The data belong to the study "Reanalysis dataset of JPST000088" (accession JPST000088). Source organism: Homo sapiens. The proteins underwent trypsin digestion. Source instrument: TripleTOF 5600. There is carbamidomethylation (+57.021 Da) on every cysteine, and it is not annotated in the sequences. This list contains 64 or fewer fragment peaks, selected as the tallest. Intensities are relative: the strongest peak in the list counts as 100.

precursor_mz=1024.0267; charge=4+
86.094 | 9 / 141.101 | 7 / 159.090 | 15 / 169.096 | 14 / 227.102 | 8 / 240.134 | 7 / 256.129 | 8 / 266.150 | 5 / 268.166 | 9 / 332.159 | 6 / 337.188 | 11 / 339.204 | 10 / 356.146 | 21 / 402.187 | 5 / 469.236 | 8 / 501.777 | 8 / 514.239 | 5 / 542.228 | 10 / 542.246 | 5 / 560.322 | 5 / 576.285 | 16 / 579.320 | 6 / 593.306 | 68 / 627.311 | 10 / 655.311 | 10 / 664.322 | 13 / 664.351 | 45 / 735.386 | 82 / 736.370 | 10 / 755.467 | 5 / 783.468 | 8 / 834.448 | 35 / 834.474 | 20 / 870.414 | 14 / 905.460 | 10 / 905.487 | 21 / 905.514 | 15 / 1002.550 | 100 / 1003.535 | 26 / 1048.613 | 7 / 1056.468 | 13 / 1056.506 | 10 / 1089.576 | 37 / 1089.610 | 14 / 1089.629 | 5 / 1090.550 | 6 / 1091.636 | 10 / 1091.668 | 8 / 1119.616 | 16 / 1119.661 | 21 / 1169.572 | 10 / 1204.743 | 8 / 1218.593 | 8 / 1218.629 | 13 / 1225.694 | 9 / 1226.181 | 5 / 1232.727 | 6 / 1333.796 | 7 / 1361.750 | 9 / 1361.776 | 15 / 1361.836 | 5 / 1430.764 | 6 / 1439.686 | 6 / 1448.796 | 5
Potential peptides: {"LPEEWSQWLGGSSWPGYVRPLPPAAIESPAVAAPAYSR": "90%"}
Explained intensity: 63%; Cleavages seen: 14 of 37; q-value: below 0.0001; Protein: Heat shock protein beta-1 (HSPB1, P04792); Species: Homo sapiens
Fragment ions: 86.094 [immonium L/I], 159.090 [immonium W], 256.129 [SPA internal], 266.150 [PPA internal], 268.166 [PAV internal], 337.188 [PPAA internal], 339.204 [PAVA internal], 356.146 [PEE internal], 469.236 [b4+], 501.777 [y10++], 542.228 [PEEW internal], 576.285 [y5-NH3+], 579.320 [PPAAIE internal], 593.306 [y5+], 655.311 [b5+], 664.351 [y6+], 735.386 [y7+], 834.448 [y8+], 870.414 [b7+], 905.487 [y9+], 1002.550 [y10+], 1056.468 [b8+], 1089.576 [y11+], 1169.572 [b9+], 1218.629 [y12+], 1225.694 [y24++], 1439.686 [b13-H2O+]